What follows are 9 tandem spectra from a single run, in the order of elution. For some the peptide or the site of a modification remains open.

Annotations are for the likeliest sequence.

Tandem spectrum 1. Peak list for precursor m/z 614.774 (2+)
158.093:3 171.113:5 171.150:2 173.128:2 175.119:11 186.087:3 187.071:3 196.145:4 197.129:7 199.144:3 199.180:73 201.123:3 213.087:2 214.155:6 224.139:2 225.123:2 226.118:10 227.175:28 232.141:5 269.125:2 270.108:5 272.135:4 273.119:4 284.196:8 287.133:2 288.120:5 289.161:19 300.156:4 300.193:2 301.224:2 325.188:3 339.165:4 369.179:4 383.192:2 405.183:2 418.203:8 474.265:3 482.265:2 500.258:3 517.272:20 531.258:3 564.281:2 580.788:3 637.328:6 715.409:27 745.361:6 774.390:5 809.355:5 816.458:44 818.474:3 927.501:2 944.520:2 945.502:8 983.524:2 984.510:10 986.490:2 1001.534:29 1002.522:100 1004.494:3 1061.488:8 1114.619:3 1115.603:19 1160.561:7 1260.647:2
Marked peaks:
| m/z | ion |
|---|---|
| 175.12 | y1 |
| 232.14 | y2 |
| 418.20 | y4 |
| 809.36 | y7 |
| 405.18 | y7^2+ |
| 273.12 | b3 |
| 158.09 | y1-NH3 |
| 745.36 | y7-CH4SO |
Best hit: SGQFPFM(ox)AN(deam)GR (0.45)

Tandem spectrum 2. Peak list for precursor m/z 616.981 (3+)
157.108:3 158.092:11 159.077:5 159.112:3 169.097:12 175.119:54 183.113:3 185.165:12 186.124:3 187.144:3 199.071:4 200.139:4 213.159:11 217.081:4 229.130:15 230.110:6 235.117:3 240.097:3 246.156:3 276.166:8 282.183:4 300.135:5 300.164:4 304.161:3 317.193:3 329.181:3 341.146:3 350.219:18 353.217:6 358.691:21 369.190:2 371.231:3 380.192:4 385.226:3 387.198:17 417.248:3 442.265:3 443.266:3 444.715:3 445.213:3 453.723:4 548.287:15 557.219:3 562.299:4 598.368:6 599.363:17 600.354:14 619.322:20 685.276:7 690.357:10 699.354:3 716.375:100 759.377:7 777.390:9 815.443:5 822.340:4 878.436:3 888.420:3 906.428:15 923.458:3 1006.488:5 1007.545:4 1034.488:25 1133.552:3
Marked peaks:
| m/z | ion |
|---|---|
| 175.12 | y1 |
| 304.16 | y2 |
| 417.25 | y3 |
| 548.29 | y4 |
| 619.32 | y5 |
| 716.38 | y6 |
| 358.69 | y6^2+ |
| 815.44 | y7 |
| 213.16 | b2 |
| 350.22 | b3 |
| 562.30 | b5 |
| 690.36 | b6 |
| 777.39 | b7 |
| 906.43 | b8 |
| 453.72 | b8^2+ |
| 1034.49 | b9 |
| 1133.55 | b10 |
| 157.11 | y1-H2O |
| 158.09 | y1-NH3 |
| 699.35 | y6-NH3 |
| 759.38 | b7-H2O |
| 380.19 | b7-H2O^2+ |
| 888.42 | b8-H2O |
| 444.72 | b8-H2O^2+ |
| 185.17 | a2 |
| 878.44 | a8 |
| 1006.49 | a9 |
| 169.10 | int PA |
| 199.07 | int SE-H2O |
| 217.08 | int SE |
| 235.12 | int HP |
| 300.14 | int PAM |
| 341.15 | int PDQ |
| 445.21 | int AMIE |
| 557.22 | int PDQSE |
| 685.28 | int PDQSEQ |
Best hit: IVHPDQSEQVPAMIER (0.99)
Modifications: none
Chemical formula: C79H129N23O26S
Monoisotopic mass: 1847.9200 Da
Backbone bonds with an ion: 13 of 15
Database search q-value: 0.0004
Taxon: Cupriavidus metallidurans

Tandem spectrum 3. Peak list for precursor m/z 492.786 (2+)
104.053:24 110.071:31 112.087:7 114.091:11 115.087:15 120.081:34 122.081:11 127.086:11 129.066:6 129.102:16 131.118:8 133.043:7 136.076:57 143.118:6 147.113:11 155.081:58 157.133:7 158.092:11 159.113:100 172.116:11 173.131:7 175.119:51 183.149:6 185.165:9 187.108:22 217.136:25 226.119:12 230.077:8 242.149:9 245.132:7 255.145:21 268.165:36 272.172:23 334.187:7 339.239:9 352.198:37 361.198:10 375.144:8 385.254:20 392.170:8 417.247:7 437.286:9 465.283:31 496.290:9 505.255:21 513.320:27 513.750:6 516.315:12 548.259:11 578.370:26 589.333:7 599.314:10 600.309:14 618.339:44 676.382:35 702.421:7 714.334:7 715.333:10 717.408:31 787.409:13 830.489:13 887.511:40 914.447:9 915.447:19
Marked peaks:
| m/z | ion |
|---|---|
| 175.12 | y1 |
| 392.17 | y3 |
| 505.26 | y4 |
| 618.34 | y5 |
| 717.41 | y6 |
| 830.49 | y7 |
| 887.51 | y8 |
| 155.08 | b2 |
| 268.17 | b3 |
| 158.09 | y1-NH3 |
| 375.14 | y3-NH3 |
| 127.09 | a2 |
| 112.09 | immonium R-NH3 |
| 133.04 | immonium C(cam) |
Best hit: PGLVLLC(cam)GR (0.99)
Modifications: carbamidomethylation on C7
Chemical formula: C43H77N13O11S
Monoisotopic mass: 983.5586 Da
Backbone bonds with an ion: 7 of 8
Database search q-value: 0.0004
Taxon: Cupriavidus metallidurans

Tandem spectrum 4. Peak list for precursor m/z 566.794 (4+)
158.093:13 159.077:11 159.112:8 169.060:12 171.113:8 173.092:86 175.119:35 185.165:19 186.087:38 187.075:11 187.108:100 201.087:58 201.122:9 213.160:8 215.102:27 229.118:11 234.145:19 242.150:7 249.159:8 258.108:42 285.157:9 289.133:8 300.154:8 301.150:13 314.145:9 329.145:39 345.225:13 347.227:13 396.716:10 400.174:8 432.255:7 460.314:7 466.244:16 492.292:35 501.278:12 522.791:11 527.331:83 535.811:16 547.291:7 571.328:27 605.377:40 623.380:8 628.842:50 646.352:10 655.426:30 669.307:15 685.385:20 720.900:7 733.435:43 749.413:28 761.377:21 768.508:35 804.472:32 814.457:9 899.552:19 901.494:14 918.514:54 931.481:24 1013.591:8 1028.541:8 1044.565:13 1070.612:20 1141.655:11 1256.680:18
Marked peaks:
| m/z | ion |
|---|---|
| 175.12 | y1 |
| 501.28 | y5 |
| 669.31 | y12^2+ |
| 159.08 | b2 |
| 158.09 | y1-NH3 |
Best hit: TGVSVLGTVLPEKDDHN(deam)TPGAR (0.40)

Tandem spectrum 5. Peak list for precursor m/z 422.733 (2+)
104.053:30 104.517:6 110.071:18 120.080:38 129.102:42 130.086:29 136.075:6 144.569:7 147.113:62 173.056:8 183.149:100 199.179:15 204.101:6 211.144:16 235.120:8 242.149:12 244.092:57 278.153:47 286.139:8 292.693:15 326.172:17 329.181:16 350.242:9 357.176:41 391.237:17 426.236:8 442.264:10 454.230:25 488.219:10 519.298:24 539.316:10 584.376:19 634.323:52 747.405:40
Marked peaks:
| m/z | ion |
|---|---|
| 147.11 | y1 |
| 278.15 | y2 |
| 391.24 | y3 |
| 519.30 | y5 |
| 634.32 | y6 |
| 747.41 | y7 |
| 211.14 | b2 |
| 326.17 | b3 |
| 454.23 | b5 |
| 129.10 | y1-H2O |
| 130.09 | y1-NH3 |
| 183.15 | a2 |
| 426.24 | a5 |
| 173.06 | int DG |
| 242.15 | int GAL |
| 244.09 | int DGA |
| 286.14 | int LDG |
| 357.18 | int LDGA |
| 104.05 | immonium M |
Best hit: PLDGALMK (0.99)
Modifications: none
Chemical formula: C37H65N9O11S
Monoisotopic mass: 843.4524 Da
Backbone bonds with an ion: 6 of 7
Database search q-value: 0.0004
Taxon: Cupriavidus metallidurans

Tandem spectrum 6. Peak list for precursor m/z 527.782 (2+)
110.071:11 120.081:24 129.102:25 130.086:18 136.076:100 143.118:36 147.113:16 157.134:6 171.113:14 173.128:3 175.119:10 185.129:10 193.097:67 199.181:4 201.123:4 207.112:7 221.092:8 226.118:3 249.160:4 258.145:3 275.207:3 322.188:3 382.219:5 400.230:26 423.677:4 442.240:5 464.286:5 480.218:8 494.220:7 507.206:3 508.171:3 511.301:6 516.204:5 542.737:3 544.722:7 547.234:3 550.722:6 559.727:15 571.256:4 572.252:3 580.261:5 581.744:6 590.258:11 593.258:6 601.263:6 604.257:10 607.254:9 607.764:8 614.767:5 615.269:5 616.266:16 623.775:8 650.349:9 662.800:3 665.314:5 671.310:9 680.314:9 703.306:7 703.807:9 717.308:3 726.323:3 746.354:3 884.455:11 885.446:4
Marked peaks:
| m/z | ion |
|---|---|
| 147.11 | y1 |
| 464.29 | y4 |
| 650.35 | y6 |
| 884.46 | y8 |
| 171.11 | b2 |
| 258.15 | b3 |
| 129.10 | y1-H2O |
| 130.09 | y1-NH3 |
| 143.12 | a2 |
| 120.08 | immonium F |
Best hit: AVSFGEFGLK (0.65)

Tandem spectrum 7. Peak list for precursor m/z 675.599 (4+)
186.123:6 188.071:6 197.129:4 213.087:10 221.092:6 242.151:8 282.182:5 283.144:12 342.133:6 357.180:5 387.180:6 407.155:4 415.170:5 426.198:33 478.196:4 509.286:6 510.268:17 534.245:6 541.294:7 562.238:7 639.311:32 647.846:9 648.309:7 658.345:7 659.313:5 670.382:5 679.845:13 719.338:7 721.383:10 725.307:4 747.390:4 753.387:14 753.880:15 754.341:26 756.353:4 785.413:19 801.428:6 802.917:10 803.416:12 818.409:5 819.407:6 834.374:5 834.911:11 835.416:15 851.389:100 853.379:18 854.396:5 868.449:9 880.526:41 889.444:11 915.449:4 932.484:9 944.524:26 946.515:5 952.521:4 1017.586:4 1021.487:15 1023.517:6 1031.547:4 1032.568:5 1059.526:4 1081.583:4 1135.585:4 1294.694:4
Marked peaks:
| m/z | ion |
|---|---|
| 944.52 | y8 |
| 1081.58 | y9 |
| 541.29 | y9^2+ |
| 679.85 | y12^2+ |
| 753.39 | y13^2+ |
| 834.91 | y14^2+ |
| 670.38 | b6 |
| 785.41 | b7 |
| 932.48 | b8 |
| 1031.55 | b9 |
| 880.53 | y8-CH4SO |
| 1017.59 | y9-CH4SO |
| 1294.69 | y12-CH4SO |
| 647.85 | y12-CH4SO^2+ |
| 721.38 | y13-CH4SO^2+ |
| 802.92 | y14-CH4SO^2+ |
| 282.18 | b2-NH3 |
| 915.45 | b8-NH3 |
| 803.42 | y14-CH4SO^2+ isotope |
| 835.42 | y14^2+ isotope |
Best hit: LK(cam)SQGVDFVYFGGYHPEM(ox)GLLLR (0.35)

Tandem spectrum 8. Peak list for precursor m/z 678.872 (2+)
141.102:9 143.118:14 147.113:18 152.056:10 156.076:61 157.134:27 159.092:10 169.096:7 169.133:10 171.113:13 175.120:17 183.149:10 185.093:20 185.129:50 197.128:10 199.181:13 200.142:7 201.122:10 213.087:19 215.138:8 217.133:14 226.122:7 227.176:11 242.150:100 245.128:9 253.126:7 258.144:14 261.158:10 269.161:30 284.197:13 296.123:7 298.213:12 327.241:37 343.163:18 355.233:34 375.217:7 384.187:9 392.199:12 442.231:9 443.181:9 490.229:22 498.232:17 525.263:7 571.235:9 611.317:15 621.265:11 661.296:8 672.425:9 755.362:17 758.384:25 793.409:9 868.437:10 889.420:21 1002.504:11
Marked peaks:
| m/z | ion |
|---|---|
| 156.08 | y1 |
| 269.16 | y2 |
| 384.19 | y3 |
| 498.23 | y4 |
| 611.32 | y5 |
| 758.38 | y6 |
| 889.42 | y7 |
| 1002.50 | y8 |
| 185.13 | b2 |
| 242.15 | b3 |
| 355.23 | b4 |
| 157.13 | a2 |
| 327.24 | a4 |
| 143.12 | int GL-CO |
| 171.11 | int GL |
| 199.18 | int LL-CO |
| 227.18 | int LL |
| 261.16 | int FI |
| 284.20 | int GLL |
| 343.16 | int IND |
| 392.20 | int LMF |
| 490.23 | int FIND |
Best hit: IAGLLMFINDIH (0.99)
Modifications: none
Chemical formula: C63H101N15O16S
Monoisotopic mass: 1355.7271 Da
Backbone bonds with an ion: 10 of 11
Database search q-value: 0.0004
Taxon: Cupriavidus metallidurans

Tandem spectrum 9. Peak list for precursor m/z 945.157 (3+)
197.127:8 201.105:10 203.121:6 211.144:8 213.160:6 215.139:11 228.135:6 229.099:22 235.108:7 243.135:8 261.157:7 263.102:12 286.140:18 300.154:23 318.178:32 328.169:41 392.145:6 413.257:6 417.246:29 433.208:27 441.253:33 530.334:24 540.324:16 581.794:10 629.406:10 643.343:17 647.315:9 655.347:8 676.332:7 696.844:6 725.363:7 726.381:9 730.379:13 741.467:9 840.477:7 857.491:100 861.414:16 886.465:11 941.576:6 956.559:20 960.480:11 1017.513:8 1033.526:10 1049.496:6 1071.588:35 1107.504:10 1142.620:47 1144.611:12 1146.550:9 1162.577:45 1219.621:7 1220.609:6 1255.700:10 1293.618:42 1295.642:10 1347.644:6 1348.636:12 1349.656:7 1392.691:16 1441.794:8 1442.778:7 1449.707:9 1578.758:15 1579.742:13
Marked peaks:
| m/z | ion |
|---|---|
| 261.16 | y2 |
| 417.25 | y4 |
| 530.33 | y5 |
| 629.41 | y6 |
| 857.49 | y8 |
| 956.56 | y9 |
| 1071.59 | y10 |
| 1142.62 | y11 |
| 1255.70 | y12 |
| 1441.79 | y14 |
| 318.18 | b3 |
| 433.21 | b4 |
| 643.34 | b6 |
| 886.47 | b8 |
| 1033.53 | b9 |
| 1162.58 | b10 |
| 581.79 | b10^2+ |
| 1293.62 | b11 |
| 647.32 | b11^2+ |
| 1392.69 | b12 |
| 696.84 | b12^2+ |
| 1449.71 | b13 |
| 725.36 | b13^2+ |
| 1578.76 | b14 |
| 840.48 | y8-NH3 |
| 197.13 | int VP |
| 201.11 | int PM-CO |
| 211.14 | int PL |
| 213.16 | int VL |
| 215.14 | int EI-CO |
| 229.10 | int PM |
| 235.11 | int FD-CO |
| 243.14 | int EI |
| 263.10 | int FD |
| 286.14 | int VGE |
| 300.15 | int GEI |
| 328.17 | int VPM |
| 392.15 | int DFE |
| 441.25 | int PMVL |
| 540.32 | int PMVLV |
| 730.38 | int PLKDFE |
Best hit: LGFDPLKDFEMVGEIADVPMVLVGNK (0.99)
Modifications: none
Chemical formula: C129H205N29O38S2
Monoisotopic mass: 2832.4442 Da
Backbone bonds with an ion: 18 of 25
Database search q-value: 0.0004
Taxon: Cupriavidus metallidurans

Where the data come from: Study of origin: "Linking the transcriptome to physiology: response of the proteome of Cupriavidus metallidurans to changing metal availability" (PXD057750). In terms of species, the sample is from Cupriavidus metallidurans CH34. The digest was prepared with trypsin. Spectra were acquired by HCD fragmentation; the instrument was Orbitrap Exploris 480.